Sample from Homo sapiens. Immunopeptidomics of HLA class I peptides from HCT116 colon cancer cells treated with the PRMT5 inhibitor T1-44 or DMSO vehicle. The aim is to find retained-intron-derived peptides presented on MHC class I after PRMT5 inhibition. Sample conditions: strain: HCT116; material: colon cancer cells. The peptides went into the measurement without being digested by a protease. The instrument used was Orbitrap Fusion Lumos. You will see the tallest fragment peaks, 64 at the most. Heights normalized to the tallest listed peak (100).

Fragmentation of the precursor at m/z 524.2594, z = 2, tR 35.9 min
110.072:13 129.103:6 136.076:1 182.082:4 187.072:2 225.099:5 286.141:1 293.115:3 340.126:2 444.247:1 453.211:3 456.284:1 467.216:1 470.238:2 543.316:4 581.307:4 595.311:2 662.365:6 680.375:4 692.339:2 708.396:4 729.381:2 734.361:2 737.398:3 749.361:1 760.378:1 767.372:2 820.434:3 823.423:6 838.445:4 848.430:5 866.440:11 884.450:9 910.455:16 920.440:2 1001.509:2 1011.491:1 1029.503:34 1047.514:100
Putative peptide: HSDLKVGEY, probability 0.99
Modifications: none; Formula: C46H70N12O16; Precursor error: +0.9 ppm; Matched intensity: 73%; Bonds covered: 8 of 8; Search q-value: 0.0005; From protein: Endoribonuclease Dicer (DICER1, Q9UPY3); Species: Homo sapiens; Neutral mass: 1046.504 Da
Ion assignments: precursor+ 1047.514; y8+ 910.455; imm. H 110.072; b8+ 866.440; b6-H2O+ 662.365; y7+ 823.423; b8-H2O+ 848.430; b2+ 225.099; a8+ 838.445; b6+ 680.375; y1+ 182.082; y6+ 708.396; b5+ 581.307; b4+ 453.211; y2-H2O+ 293.115; b7+ 737.398; b3+ 340.126; y5+ 595.311; internal SDLK 444.247; internal DLKV 456.284; internal VGE 286.141; imm. Y 136.076; y4+ 467.216